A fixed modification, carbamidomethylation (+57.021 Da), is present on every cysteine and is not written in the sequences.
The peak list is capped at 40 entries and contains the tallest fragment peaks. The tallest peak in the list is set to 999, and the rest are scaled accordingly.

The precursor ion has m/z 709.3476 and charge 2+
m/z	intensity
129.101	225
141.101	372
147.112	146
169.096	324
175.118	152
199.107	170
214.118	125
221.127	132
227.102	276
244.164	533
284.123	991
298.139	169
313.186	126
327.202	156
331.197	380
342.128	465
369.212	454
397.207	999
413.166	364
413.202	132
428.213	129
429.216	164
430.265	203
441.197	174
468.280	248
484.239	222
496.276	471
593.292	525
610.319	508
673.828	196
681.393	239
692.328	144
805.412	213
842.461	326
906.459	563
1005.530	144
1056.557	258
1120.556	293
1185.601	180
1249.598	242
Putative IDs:
* APEDVTLM(+15.99)DVSPK, 99%
PTMs: oxidation on M8
Elemental formula: C60H100N14O23S
Calculated monoisotopic mass: 1416.6806 Da
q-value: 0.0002
Precursor neutral mass: 1416.681 Da
Order taken from the database: M8-D9
Fragment ions:
| m/z | ion |
|---|---|
| 129.101 | y1-18 |
| 141.101 | a2 |
| 147.112 | y1 |
| 169.096 | b2 |
| 244.164 | y2 |
| 298.139 | b3 |
| 313.186 | y3-18 |
| 331.197 | y3 |
| 342.128 | internal-PED |
| 413.166 | b4 |
| 430.265 | y4 |
| 441.197 | internal-PEDV |
| 673.828 | y12^2+ |
| 692.328 | y6 |
| 805.412 | y7 |
| 842.461 | y8-64 |
| 906.459 | y8 |
| 1005.530 | y9 |
| 1056.557 | y10-64 |
| 1120.556 | y10 |
| 1185.601 | y11-64 |
| 1249.598 | y11 |

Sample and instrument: The protease here was trypsin. Spectra from Orbitrap Fusion Lumos, fragmentation method HCD.